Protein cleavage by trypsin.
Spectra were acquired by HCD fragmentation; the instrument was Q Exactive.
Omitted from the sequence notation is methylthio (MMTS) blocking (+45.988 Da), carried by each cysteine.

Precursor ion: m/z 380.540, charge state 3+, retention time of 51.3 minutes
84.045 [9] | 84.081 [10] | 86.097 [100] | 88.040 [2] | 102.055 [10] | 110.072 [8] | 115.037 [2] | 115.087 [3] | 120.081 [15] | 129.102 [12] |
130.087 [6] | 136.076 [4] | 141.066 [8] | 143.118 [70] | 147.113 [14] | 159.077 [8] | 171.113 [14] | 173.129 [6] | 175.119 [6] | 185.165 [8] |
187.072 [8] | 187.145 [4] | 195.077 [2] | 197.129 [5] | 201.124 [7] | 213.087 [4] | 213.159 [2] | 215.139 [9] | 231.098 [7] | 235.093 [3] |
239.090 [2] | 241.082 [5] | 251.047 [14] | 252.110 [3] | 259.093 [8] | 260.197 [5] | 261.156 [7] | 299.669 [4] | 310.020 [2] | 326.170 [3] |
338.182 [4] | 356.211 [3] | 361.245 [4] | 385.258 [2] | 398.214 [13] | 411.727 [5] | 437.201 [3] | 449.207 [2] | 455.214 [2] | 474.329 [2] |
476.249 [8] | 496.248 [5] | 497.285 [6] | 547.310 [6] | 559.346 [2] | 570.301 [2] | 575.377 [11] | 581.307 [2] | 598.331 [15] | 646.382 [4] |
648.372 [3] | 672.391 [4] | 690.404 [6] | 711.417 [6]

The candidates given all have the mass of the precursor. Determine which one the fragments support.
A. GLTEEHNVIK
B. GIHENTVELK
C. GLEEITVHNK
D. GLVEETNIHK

C fits best. b and y ions that find a matching peak: 3 for A, 3 for B, 9 for C and 2 for D.

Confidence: 0.99
What each peak is:
84.05	E-H2O immonium
84.08	K-NH3 immonium
86.10	L/I immonium
102.06	E immonium
110.07	H immonium
129.10	y1-H2O+
130.09	y1-NH3+
143.12	a2+
147.11	y1+
171.11	b2+
173.13	int TV-CO
187.15	int IT-CO
197.13	int IT-H2O
201.12	int TV
215.14	int IT
231.10	int EE-CO
241.08	int EE-H2O
252.11	int HN
259.09	int EE
261.16	y2+
299.67	y5++
338.18	int TVH
356.21	y6++
398.21	y3+
411.73	y7-H2O++
476.25	y8-H2O++
497.29	y4+
581.31	y5-NH3+
598.33	y5+
711.42	y6+
Likely also present: ADTLTLK [z=2] - b2+ 187.07, y2+ 260.20, y3+ 361.25, y4+ 474.33, y5+ 575.38, y6+ 690.40